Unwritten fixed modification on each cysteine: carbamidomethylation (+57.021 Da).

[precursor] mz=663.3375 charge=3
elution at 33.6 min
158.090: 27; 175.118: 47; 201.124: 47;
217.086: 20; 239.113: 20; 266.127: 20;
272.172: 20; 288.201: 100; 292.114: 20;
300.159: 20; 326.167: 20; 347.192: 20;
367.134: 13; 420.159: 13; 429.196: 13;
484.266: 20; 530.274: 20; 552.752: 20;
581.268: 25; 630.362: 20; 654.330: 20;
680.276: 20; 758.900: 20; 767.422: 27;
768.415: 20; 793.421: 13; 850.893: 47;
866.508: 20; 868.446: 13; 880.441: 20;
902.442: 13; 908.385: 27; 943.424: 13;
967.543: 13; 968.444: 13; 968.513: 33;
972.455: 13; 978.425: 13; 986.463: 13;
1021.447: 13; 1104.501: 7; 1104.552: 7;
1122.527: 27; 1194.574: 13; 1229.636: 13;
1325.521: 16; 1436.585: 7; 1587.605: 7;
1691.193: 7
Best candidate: DLAGDHGQNLTVHQVDLR
Reliability: very strong, 99%
Formula: C83H134N28O29; Backbone bonds with an ion: 11 of 17; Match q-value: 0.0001; Residues whose order the peaks leave open: D1-L2, G4-D5, H6-N9, Q14-V15
Ion assignments:
y1 175.118
y2 288.201
y5 630.362
y6 767.422
y7 866.508
y8 967.543
y8++ 484.266
y13++ 758.900
y16++ 880.441
b3 300.159
b9 908.385
b10 1021.447
b11 1122.527
b15++ 793.421
b16++ 850.893
y1-NH3 158.090
b11-H2O 1104.501
b11-H2O++ 552.752
a2 201.124
HQ internal 266.127
GDHG internal 367.134
y6 iso1 768.415

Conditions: The sample analysed here came from Arabidopsis thaliana. The study examines how the Raf-like kinases Raf36 and Raf22, which act downstream of SnRK2 kinases, shape abscisic acid (ABA) signalling in Arabidopsis. Phosphoproteomes of wild-type and raf22raf36-1 double mutant plants were compared to find proteins phosphorylated downstream of these kinases. Digestion was done with trypsin. The instrument was TripleTOF 5600.